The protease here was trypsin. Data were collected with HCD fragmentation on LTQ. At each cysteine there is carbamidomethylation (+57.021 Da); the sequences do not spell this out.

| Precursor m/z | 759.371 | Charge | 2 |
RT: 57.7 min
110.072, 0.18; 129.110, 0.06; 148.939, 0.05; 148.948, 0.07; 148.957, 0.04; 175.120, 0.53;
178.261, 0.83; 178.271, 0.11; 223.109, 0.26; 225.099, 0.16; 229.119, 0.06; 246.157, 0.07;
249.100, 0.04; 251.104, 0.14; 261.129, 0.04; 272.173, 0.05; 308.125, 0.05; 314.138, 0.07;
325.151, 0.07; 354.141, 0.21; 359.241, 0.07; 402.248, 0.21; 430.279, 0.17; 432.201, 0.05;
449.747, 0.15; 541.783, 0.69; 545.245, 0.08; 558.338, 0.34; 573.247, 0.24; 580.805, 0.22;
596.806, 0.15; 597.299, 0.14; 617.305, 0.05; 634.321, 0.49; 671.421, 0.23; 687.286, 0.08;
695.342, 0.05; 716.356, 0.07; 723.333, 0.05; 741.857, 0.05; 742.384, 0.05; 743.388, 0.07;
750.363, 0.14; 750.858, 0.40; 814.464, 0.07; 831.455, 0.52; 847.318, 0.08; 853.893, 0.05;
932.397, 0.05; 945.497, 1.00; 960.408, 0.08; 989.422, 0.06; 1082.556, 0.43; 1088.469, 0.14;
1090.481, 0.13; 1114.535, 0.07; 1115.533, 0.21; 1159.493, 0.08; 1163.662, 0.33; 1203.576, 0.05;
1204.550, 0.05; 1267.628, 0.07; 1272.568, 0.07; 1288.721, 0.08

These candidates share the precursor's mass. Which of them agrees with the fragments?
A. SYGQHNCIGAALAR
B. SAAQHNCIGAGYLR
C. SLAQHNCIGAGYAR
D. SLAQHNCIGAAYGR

Result: A, SYGQHNCIGAALAR.

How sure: very strong, 99%
Peak identities: H immonium (110.072); y1 (175.120); a2 (223.109); y2 (246.157); b2 (251.104); b3 (308.125); y3 (359.241); y4 (430.279); y10++ (541.783); a5 (545.245); y6 (558.338); b5 (573.247); y11-NH3++ (597.299); y12++ (634.321); y7 (671.421); b6 (687.286); p-H2O++ (750.363); p-NH3++ (750.858); y8 (831.455); b7 (847.318); y9 (945.497); b8 (960.408); y10 (1082.556); b10 (1088.469); b11 (1159.493); y12 (1267.628)